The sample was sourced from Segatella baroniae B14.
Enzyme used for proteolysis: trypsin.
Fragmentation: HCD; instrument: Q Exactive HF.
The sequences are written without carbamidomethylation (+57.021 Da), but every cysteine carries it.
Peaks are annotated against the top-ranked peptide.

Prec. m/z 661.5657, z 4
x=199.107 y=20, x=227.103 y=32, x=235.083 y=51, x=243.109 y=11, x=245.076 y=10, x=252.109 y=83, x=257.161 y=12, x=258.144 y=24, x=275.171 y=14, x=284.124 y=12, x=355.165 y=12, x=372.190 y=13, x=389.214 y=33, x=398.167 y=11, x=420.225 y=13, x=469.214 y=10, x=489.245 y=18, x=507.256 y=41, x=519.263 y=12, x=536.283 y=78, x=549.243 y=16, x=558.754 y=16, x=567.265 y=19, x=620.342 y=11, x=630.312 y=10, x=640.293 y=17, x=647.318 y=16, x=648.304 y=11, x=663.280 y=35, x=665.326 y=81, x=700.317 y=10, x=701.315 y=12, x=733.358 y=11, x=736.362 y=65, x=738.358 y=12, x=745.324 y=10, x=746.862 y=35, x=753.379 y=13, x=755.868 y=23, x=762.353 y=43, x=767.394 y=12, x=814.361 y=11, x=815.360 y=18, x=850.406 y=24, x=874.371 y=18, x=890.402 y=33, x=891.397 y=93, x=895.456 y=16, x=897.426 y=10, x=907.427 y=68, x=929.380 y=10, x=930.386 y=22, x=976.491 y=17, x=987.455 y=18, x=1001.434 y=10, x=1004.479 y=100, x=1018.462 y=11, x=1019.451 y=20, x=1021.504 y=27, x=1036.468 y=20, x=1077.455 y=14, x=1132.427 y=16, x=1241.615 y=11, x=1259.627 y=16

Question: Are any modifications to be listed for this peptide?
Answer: No modification to report.

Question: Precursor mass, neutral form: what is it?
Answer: The value is 2642.234 Da, the product of (m/z − 1.00728) and 4.

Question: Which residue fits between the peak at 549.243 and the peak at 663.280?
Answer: The step is 114.037; asparagine (N) has residue mass 114.043 and matches it.

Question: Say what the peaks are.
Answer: 275.171 -> y2, 389.214 -> y3, 536.283 -> y4, 665.326 -> y5, 736.362 -> y6, 850.406 -> y7, 907.427 -> y8, 1036.468 -> y9, 567.265 -> y10^2, 252.109 -> b2, 549.243 -> b5, 663.280 -> b6, 762.353 -> b7, 891.397 -> b8, 1004.479 -> b9, 755.868 -> b14^2, 897.426 -> b17^2, 257.161 -> y2-H2O, 258.144 -> y2-NH3, 372.190 -> y3-NH3, 647.318 -> y5-H2O, 648.304 -> y5-NH3, 890.402 -> y8-NH3, 1018.462 -> y9-H2O, 1019.451 -> y9-NH3, 558.754 -> y10-NH3^2, 235.083 -> b2-NH3, 745.324 -> b7-NH3, 874.371 -> b8-NH3, 987.455 -> b9-NH3, 746.862 -> b14-H2O^2, 976.491 -> a9, 199.107 -> int PE-CO, 227.103 -> int PE, 243.109 -> int NQ, 284.124 -> int PEG, 398.167 -> int PEGN, 420.225 -> int KGYA, 640.293 -> int PEANVE

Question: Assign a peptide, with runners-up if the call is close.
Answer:
1) NHPEANVEIKGYASPEGNAEFNQK [0.99]

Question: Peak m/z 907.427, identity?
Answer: You are looking at y8 at m/z 907.427, which corresponds to the last 8 residues (GNAEFNQK), charge 1+.

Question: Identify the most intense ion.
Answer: For m/z 1004.479, the assignment is b9: the first 9 residues (NHPEANVEI), charge 1+.